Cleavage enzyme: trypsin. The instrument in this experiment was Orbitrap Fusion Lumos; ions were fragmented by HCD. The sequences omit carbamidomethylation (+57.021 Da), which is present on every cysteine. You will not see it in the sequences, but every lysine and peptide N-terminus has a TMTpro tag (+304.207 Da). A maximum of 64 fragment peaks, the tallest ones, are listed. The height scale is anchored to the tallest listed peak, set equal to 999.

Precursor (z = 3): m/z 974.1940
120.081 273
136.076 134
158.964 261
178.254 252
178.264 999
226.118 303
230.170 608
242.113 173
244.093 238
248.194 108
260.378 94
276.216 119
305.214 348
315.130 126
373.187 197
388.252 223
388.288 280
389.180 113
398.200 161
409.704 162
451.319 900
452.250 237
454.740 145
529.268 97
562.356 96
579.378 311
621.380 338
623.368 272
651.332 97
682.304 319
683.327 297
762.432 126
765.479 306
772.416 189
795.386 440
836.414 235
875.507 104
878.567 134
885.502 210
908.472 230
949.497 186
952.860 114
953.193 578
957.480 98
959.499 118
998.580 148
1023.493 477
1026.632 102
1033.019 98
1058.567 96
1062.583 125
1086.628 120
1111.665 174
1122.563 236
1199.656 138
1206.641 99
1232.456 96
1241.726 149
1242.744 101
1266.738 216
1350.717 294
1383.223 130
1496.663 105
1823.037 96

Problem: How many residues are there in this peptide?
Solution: The peptide is 17 residues long.

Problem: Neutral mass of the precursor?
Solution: 2919.560 Da; that is (m/z − 1.00728) times 3.

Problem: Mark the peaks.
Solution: 451.319 y1, 305.214 intact tag, 621.380 y5++, 623.368 y3, 452.250 b1, 836.414 b5, 885.502 b6-CH4SO, 772.416 y14+++, 949.497 b6, 1111.665 b8-CH4SO, 998.580 b7-CH4SO, 1062.583 b7, 952.860 precursor-CH4SO+++, 1206.641 y15++

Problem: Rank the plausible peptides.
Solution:
1) M[Oxidation]GPTELLIEMEDWKGDK, 0.99